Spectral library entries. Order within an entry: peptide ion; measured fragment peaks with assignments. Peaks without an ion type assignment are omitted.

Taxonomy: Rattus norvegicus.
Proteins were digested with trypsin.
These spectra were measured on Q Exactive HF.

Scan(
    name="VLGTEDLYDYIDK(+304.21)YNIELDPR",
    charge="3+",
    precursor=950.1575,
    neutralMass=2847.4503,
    masses=[136.076, 141.066, 159.076, 175.119, 185.165, 213.160, 245.077, 254.161, 255.145, 270.181, 272.172, 305.215, 346.125, 403.146, 597.288, 615.299, 629.324, 742.411, 856.452, 1019.517, 1451.820, 1566.844, 1679.933, 1842.991, 1958.016, 2121.082, 2234.175, 2349.194],
    heights=[0.04, 0.01, 0.03, 0.10, 0.18, 0.07, 0.02, 0.02, 0.05, 0.03, 1.00, 0.05, 0.03, 0.03, 0.02, 0.01, 0.02, 0.02, 0.04, 0.03, 0.06, 0.05, 0.04, 0.07, 0.07, 0.09, 0.03, 0.04],
    label=["immonium Y", "int GT-H2O", "int GT", "y1", "a2", "b2", "int ED", "y2-H2O", "y2-NH3", "b3", "y2", "whole tag", "int TED", "int GTED", "b6-H2O", "b6", "y5", "y6", "y7", "y8", "y9", "y10", "y11", "y12", "y13", "y14", "y15", "b17"]
)
Assignment confidence: confident, 99%

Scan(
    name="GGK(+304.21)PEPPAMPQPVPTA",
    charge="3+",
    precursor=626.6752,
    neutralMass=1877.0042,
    masses=[191.103, 266.150, 270.145, 288.155, 305.214, 323.171, 324.155, 397.190, 422.240, 519.357, 547.352, 622.302, 623.283, 644.405, 745.453, 773.448, 870.502, 1038.590, 1141.637, 1151.620, 1169.632, 1266.684, 1366.747, 1394.743, 1491.799],
    heights=[0.26, 0.11, 0.10, 0.94, 0.17, 0.06, 0.06, 0.19, 0.13, 0.06, 0.47, 0.19, 0.09, 0.04, 0.09, 0.48, 0.10, 0.23, 0.14, 0.09, 1.00, 0.15, 0.06, 0.32, 0.05],
    label=["y2", "int PPA", "y3-H2O", "y3", "whole tag", "int PQP", "int PEP", "int PPAM", "int PQPV", "a3", "b3", "int PPAMPQ", "int PEPPAM", "b4", "a5", "b5", "b6", "b8", "a9", "b9-H2O", "b9", "b10", "a11", "b11", "b12"]
)
Assignment confidence: confident, 99%

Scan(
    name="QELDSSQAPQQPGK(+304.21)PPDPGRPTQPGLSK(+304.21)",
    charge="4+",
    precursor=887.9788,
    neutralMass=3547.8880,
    masses=[226.118, 230.113, 240.098, 241.082, 258.108, 305.214, 354.179, 371.192, 451.320, 468.209, 469.192, 538.351, 556.224, 587.383, 770.331, 805.510, 841.368, 842.354, 859.378, 896.515, 940.553, 1131.670, 1424.820, 1441.844, 1653.923, 1732.953, 1750.976, 1774.943, 1780.908, 2090.043, 2240.306, 2337.353, 2447.388, 2465.413, 2593.471, 2672.497, 2761.559, 2871.592, 2889.614, 2976.649, 3063.682, 3178.709],
    heights=[0.03, 0.04, 0.03, 0.02, 0.06, 0.02, 0.05, 0.02, 0.02, 0.02, 0.04, 0.02, 0.03, 0.08, 0.03, 0.07, 0.03, 0.05, 0.02, 0.09, 0.12, 0.03, 0.02, 1.00, 0.04, 0.03, 0.48, 0.32, 0.03, 0.03, 0.03, 0.47, 0.06, 0.05, 0.02, 0.03, 0.09, 0.02, 0.02, 0.03, 0.04, 0.04],
    label=["int PQ", "a2", "b2-H2O", "b2-NH3", "b2", "whole tag", "int PQQ", "b3", "y1", "b4-H2O", "b4-NH3", "y2", "b5-NH3", "int PGK(+304.21)", "b7-H2O", "y5", "b8-H2O", "b8-NH3", "b8", "int PGK(+304.21)PPD", "int PQQPGK(+304.21)", "y8", "y11-NH3", "y11", "y13", "y14-H2O", "y14", "prec++", "b14-H2O", "b17-H2O", "y16", "y17", "y18-H2O", "y18", "y19", "y20-H2O", "y21", "y22-H2O", "y22", "y23", "y24", "y25"]
)
Assignment confidence: confident, 99%

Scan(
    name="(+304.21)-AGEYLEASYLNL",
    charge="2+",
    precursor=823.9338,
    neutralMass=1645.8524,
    masses=[136.076, 215.139, 228.134, 229.118, 243.134, 246.145, 249.160, 277.155, 305.215, 348.257, 376.251, 562.317, 697.383, 725.379, 838.463, 967.506, 1038.542, 1107.565, 1125.575, 1270.630],
    heights=[0.86, 0.04, 0.12, 0.12, 0.12, 0.11, 0.09, 0.06, 0.09, 0.07, 0.08, 0.30, 0.05, 1.00, 0.95, 0.49, 0.19, 0.56, 0.21, 0.06],
    label=["immonium Y", "int LE-CO", "y2-H2O", "y2-NH3", "int LE", "y2", "int YL-CO", "int YL", "whole tag", "a1", "b1", "b3", "a4", "b4", "b5", "b6", "b7", "b8-H2O", "b8", "b9-H2O"]
)
Assignment confidence: confident, 99%